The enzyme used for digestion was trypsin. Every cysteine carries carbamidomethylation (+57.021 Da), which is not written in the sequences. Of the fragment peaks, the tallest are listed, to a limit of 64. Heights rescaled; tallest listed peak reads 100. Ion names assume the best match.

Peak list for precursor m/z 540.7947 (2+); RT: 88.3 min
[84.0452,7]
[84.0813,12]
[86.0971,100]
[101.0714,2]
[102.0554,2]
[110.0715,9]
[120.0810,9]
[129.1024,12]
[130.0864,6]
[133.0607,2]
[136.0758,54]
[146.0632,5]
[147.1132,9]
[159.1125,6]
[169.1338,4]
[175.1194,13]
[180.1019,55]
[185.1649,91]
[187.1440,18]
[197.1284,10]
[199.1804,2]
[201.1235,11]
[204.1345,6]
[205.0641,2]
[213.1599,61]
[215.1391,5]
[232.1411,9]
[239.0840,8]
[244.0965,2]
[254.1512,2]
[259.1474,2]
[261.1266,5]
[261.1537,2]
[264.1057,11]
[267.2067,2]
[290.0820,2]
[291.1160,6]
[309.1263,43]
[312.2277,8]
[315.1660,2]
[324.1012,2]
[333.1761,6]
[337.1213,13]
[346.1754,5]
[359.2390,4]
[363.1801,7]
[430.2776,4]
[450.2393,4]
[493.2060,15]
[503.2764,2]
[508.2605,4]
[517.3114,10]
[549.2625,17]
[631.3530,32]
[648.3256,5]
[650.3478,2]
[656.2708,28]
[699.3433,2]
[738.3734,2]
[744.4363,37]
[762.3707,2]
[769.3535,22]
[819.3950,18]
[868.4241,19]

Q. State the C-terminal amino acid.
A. Residue: lysine (K).

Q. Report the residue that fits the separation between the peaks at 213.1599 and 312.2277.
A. The spacing of 99.0678 matches valine (V), whose residue mass is 99.0684.

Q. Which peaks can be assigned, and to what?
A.
147.1132 → y1+ +K
204.1345 → y2+ +G
333.1761 → y3+ +E
493.2060 → y4+ +C
656.2708 → y5+ +Y
769.3535 → y6+ +L
868.4241 → y7+ +V
213.1599 → b2+ +VL
312.2277 → b3+ +V
129.1024 → y1-H2O+
130.0864 → y1-NH3+
315.1660 → y3-H2O+
185.1649 → a2+
290.0820 → int(CE)
324.1012 → int(YC)
84.0452 → E-H2O immonium
84.0813 → K-NH3 immonium
86.0971 → L/I immonium
102.0554 → E immonium
136.0758 → Y immonium

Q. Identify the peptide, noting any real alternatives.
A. VLVLYCEGK
P(correct): 0.90
Likely interfering peptide: LM[+15.9949]GNVWMGR (2+), giving y1+ 175.1194, y2+ 232.1411, b2+ 261.1266, y3+ 363.1801, y4+ 549.2625, y5+ 648.3256, y6+ 762.3707, y7+ 819.3950